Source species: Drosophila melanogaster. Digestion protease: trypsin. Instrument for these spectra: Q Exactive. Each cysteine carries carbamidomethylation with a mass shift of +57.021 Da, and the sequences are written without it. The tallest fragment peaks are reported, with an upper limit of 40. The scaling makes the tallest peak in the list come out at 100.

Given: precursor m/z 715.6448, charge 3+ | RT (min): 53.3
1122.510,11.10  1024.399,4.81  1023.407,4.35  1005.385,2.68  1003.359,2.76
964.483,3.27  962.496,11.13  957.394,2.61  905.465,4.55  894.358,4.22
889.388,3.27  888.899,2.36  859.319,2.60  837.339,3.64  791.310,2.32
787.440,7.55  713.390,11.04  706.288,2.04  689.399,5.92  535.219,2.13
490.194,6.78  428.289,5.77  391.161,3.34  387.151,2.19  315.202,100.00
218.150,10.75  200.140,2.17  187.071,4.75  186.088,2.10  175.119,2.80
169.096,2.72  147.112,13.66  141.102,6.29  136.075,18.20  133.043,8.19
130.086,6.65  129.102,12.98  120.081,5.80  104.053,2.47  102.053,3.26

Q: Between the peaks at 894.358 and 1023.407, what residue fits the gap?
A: Spacing 129.049 -> glutamate (E), residue mass 129.043.

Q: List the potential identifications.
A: MKDDPSYGECGSENFIPAK (prob. 99%)

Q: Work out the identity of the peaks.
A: 147.112 y1; 218.150 y2; 315.202 y3; 428.289 y4; 689.399 y6; 905.465 y8; 962.496 y9; 1122.510 y10; 490.194 b4; 837.339 b7; 894.358 b8; 1023.407 b9; 859.319 b15++; 129.102 y1-H2O; 130.086 y1-NH3; 200.140 y2-H2O; 1005.385 b9-H2O; 141.102 internal PA-CO; 169.096 internal PA; 187.071 internal GE; 391.161 internal ENF; 102.053 immonium E; 104.053 immonium M; 120.081 immonium F; 133.043 immonium C(cam); 136.075 immonium Y

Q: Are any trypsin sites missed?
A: The sequence shows 1: after K2.